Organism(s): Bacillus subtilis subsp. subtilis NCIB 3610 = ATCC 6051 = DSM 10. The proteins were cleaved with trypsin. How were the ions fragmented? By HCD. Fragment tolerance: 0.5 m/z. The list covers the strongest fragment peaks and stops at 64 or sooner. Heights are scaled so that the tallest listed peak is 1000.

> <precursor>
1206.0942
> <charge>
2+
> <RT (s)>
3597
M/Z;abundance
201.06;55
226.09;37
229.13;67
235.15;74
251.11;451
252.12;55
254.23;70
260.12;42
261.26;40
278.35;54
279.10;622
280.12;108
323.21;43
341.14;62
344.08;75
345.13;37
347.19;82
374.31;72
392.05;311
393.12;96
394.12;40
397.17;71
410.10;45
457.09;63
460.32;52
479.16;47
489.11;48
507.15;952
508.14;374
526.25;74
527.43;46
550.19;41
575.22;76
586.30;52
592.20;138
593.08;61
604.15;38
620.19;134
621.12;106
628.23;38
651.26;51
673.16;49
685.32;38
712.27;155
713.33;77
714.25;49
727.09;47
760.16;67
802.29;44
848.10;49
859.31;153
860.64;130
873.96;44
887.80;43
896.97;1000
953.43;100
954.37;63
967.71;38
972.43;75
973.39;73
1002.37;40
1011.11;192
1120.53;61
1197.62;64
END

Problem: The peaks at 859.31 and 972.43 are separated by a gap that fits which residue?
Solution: The gap amounts to 113.12; the matching residue is leucine or isoleucine (L/I) at residue mass 113.08.

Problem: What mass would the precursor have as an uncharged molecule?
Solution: (m/z − 1.00728) × 2 = 2410.174 Da.

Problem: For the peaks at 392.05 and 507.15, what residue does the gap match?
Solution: Peak-to-peak difference 115.10; matches aspartate (D), residue mass 115.03.

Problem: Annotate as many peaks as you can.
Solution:
251.11: a2+
260.12: y2+
279.10: b2+
392.05: b3+
393.12: b3+ 13C
397.17: y3+
479.16: a4+
489.11: b4-H2O+
507.15: b4+
508.14: b4+ 13C
526.25: y4+
592.20: a5+
620.19: b5+
712.27: y6+
713.33: y6+ 13C
859.31: y7+
953.43: y18++
972.43: y8+

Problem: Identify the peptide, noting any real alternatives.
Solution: {"DYLDIPGVSSSASFLFGEEHLK": "99%"}